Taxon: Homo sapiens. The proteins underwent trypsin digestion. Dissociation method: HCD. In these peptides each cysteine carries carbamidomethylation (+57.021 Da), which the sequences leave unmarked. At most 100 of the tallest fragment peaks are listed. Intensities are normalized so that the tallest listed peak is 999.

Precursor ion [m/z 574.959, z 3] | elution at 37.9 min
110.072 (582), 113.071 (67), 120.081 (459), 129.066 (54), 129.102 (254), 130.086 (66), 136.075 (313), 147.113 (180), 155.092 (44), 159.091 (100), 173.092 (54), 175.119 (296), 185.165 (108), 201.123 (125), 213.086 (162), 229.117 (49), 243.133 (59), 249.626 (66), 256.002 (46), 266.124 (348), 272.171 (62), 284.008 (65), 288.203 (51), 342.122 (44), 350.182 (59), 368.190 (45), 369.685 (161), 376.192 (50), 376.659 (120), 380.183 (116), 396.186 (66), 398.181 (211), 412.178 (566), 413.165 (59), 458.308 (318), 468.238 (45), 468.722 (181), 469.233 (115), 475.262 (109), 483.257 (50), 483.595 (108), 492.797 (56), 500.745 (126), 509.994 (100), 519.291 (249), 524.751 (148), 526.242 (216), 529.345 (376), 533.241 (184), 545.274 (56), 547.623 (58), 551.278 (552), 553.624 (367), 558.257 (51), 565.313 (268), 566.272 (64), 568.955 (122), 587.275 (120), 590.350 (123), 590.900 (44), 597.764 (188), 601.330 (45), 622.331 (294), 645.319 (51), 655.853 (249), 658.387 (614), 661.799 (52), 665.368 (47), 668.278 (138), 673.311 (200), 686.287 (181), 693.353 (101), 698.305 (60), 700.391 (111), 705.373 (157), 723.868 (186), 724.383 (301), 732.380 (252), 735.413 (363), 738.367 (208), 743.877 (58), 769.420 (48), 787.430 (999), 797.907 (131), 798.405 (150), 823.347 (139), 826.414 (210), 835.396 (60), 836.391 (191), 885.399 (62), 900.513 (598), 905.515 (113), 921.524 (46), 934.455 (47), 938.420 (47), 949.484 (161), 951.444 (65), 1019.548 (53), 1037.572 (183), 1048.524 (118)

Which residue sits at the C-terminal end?
Arginine, symbol R.

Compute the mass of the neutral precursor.
Neutral mass: 1721.855 Da; formula: (m/z − 1.00728) × 3.

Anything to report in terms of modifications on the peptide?
Modified: yes (oxidation on M3).

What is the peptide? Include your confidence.
AGM[+15.9949]HSSVHLEEAGILR
Certainty: 99%

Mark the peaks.
imm(H) = 110.072 | b2 = 129.066 | y1 = 175.119 | int. LE = 243.133 | y2 = 288.203 | int. GM[+15.9949]H = 342.122 | b8++ = 412.178 | b4 = 413.165 | y4 = 458.308 | b9++ = 468.722 | y13+++ = 483.257 | y9++ = 519.291 | y5 = 529.345 | b10++ = 533.241 | y15+++ = 551.278 | parent-CH4SO+++ = 553.624 | parent-H2O+++ = 568.955 | b11++ = 597.764 | y12++ = 655.853 | y6 = 658.387 | b13++ = 661.799 | b7-H2O = 668.278 | b7 = 686.287 | y13++ = 724.383 | y7-H2O = 769.420 | y7 = 787.430 | y14++ = 797.907 | y14++ isotope = 798.405 | b8 = 823.347 | y15++ = 826.414 | y8 = 900.513 | y9 = 1037.572